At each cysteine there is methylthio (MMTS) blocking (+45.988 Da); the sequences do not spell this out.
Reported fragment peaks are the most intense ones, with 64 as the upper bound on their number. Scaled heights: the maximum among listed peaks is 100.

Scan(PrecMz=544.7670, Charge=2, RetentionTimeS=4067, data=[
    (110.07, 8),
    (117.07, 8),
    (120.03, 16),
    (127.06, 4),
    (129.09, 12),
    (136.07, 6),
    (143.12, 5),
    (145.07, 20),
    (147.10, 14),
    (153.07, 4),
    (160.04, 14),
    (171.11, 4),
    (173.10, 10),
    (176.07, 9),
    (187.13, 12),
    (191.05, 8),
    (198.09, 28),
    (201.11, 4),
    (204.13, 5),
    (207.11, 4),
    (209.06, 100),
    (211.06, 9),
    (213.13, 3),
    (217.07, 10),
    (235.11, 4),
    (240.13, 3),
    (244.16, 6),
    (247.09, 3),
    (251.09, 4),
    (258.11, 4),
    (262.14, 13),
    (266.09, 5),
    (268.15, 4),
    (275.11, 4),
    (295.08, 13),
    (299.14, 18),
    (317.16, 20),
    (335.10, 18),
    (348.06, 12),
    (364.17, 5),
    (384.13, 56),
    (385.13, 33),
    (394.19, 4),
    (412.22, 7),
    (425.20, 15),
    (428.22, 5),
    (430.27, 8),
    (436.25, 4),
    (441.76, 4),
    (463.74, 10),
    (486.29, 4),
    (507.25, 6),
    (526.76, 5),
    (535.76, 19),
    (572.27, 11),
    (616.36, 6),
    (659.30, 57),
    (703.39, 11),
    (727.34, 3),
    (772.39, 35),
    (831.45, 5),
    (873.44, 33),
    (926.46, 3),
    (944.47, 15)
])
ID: GSATISFYDK
Confidence: confident, 99%
Modified residues: none
Elemental formula: C49H73N11O17
Monoisotopic mass: 1087.5186 Da
Mass error: +0.8 ppm
Share of listed intensity explained: 36%
Cleavages seen: 7 of 9
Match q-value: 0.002
From protein: Lipocln_cytosolic_FA-bd_dom domain-containing protein (HPBE_LOCUS2294, A0A183F801)
Residues: 16-25
Taxon: Heligmosomoides polygyrus
Marked peaks:
117.07: a2
136.07: imm(Y)
198.09: b3-18
262.14: y2
299.14: b4-18
412.22: b5-18
425.20: y3
428.22: y7-18^2
463.74: y8-18^2
507.25: y9-18^2
535.76: p-18^2
572.27: y4
659.30: y5
772.39: y6
873.44: y7
926.46: y8-18
944.47: y8

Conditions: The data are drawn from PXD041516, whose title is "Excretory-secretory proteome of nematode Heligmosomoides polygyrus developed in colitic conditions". The origin of the sample is Heligmosomoides polygyrus bakeri. Sample conditions: material: excretory-secretory products; time: L4 stage (6 days post infection). Proteolysis: trypsin. Spectra from LTQ Orbitrap Elite.